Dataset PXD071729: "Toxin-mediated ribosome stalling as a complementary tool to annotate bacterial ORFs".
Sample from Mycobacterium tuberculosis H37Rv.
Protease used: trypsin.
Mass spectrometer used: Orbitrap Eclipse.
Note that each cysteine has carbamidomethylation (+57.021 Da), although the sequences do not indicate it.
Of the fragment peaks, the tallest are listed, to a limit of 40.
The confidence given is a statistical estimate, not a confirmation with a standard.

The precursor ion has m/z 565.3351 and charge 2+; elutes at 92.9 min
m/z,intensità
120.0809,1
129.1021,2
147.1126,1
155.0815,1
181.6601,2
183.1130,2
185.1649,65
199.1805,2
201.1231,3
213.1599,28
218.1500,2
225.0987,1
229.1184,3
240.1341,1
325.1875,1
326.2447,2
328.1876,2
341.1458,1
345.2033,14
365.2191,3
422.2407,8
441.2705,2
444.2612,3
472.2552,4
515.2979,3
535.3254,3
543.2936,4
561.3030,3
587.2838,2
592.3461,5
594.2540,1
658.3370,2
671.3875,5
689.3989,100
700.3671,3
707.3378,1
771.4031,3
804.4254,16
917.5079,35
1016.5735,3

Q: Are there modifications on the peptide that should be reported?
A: Modifications to report: none.

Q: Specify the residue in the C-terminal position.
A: K = lysine.

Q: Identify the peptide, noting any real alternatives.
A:
  LVLDPGLGFAK (99%)

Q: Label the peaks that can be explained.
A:
147.11 y1
218.15 y2
365.22 y3
422.24 y4
535.33 y5
592.35 y6
689.40 y7
345.20 y7++
804.43 y8
917.51 y9
1016.57 y10
213.16 b2
326.24 b3
441.27 b4
129.10 y1-H2O
201.12 y2-NH3
185.16 a2
155.08 internal-PG
229.12 internal-LD
325.19 internal-PGLG
328.19 internal-VLD
472.26 internal-PGLGF
543.29 internal-PGLGFA
120.08 Imm-F